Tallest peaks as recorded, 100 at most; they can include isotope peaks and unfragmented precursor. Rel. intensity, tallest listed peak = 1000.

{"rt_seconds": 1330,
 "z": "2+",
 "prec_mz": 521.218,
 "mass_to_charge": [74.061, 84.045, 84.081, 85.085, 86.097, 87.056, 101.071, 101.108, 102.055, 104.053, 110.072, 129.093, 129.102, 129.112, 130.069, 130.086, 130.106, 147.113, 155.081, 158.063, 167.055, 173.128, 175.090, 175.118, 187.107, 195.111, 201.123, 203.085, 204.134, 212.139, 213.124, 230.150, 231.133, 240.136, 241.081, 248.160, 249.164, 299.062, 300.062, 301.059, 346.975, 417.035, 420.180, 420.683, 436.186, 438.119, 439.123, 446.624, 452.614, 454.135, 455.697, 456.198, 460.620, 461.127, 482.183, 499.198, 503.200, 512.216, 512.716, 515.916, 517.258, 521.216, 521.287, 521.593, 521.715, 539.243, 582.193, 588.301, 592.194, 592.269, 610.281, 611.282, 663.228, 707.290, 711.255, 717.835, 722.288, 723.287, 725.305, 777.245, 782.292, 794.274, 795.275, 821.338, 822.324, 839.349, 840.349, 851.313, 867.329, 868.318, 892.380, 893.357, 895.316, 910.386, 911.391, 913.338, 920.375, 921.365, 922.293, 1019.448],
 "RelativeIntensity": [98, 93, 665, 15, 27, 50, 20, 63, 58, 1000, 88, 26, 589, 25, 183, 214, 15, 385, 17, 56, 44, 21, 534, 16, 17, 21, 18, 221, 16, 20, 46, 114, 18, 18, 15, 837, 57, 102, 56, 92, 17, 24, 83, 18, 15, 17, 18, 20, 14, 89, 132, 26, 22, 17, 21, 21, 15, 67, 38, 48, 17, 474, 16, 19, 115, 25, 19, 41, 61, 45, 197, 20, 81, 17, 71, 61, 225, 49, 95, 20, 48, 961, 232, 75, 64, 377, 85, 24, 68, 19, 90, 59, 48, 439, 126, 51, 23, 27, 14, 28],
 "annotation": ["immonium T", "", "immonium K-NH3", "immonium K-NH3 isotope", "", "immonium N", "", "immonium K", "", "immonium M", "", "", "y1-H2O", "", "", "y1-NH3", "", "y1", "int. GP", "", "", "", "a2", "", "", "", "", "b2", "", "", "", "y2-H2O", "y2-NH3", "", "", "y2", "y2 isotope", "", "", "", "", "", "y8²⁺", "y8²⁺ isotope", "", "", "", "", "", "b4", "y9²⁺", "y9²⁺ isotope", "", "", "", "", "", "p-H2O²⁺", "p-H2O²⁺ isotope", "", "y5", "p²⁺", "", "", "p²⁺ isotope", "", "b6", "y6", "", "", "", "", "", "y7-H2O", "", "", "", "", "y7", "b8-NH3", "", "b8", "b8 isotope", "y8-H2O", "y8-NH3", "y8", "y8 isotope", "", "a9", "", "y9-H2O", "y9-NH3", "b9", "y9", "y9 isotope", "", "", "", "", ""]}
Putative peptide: MANDAGPDTK plus a sodium ion in place of a proton (+21.982 Da), site not determined
Probability correct: 0.90
Source protein: ATP-dependent RNA helicase DDX18 (Ddx18, Q8K363); Protein's organism: Mus musculus; Observed mass: 1040.421 Da

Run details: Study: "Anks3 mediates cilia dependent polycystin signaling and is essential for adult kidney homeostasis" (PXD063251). Organism: Mus musculus. Sample conditions: strain: Pkd1 flox/flox; Pax8rtTA; TetOCre; material: primary kidney cell culture; extract: anti-Anks3 immunoprecipitate, 75 kDa gel band. The protease here was trypsin. Spectra were acquired on Q Exactive Plus.